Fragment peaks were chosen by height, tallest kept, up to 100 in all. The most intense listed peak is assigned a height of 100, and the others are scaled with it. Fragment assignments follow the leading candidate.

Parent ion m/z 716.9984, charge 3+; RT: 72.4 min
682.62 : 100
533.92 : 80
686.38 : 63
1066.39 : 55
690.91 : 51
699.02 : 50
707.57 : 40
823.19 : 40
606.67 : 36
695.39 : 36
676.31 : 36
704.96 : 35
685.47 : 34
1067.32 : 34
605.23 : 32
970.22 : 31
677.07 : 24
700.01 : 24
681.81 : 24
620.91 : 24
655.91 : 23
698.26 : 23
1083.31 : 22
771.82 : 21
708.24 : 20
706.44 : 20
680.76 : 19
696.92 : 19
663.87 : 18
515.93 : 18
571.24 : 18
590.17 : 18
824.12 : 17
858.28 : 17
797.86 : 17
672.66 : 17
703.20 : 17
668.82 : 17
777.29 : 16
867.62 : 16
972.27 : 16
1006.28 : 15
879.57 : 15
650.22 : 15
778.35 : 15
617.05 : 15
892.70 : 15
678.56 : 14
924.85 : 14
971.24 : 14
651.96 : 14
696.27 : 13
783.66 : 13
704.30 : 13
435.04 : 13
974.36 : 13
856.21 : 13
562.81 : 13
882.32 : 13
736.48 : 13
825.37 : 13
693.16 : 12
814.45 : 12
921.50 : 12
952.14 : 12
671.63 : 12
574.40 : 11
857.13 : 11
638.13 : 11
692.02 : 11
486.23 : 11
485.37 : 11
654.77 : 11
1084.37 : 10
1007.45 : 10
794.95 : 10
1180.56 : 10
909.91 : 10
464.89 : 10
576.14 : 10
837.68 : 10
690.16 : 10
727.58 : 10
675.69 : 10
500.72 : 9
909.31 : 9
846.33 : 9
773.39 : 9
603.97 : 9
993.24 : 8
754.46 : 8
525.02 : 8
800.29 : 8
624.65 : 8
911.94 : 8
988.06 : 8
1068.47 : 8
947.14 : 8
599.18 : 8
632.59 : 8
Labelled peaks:
y9	1066.39
y9^2+	533.92
y10^2+ +L	590.17
y11^2+ +F	663.87
y14^2+ +YML	867.62
y15^2+ +D	924.85
b6	823.19
b7 +F	970.22
b8 +L	1083.31
b9 +P	1180.56
b11^2+ +NG	676.31
b6 M+1	824.12
b7 M+1	971.24
y9 M+1	1067.32
b8 M+1	1084.37
Best candidate: HYDYMLFLPNGHSYYTK
Conf.: 0.98
Share of listed intensity explained: 22% | Bond coverage: 7 of 16 | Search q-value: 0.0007 | Measured neutral mass: 2147.973 Da | Order not shown by the fragments: H1-Y2, Y4-L6, N10-G11, H12-K17

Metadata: Source species: Pieris rapae rapae. Conditions of this sample: health: wild-caught adult male. Protease for the digest: trypsin. Spectra were acquired by CID fragmentation; the instrument was Orbitrap Fusion Lumos. Fragment tolerance: 0.5 m/z.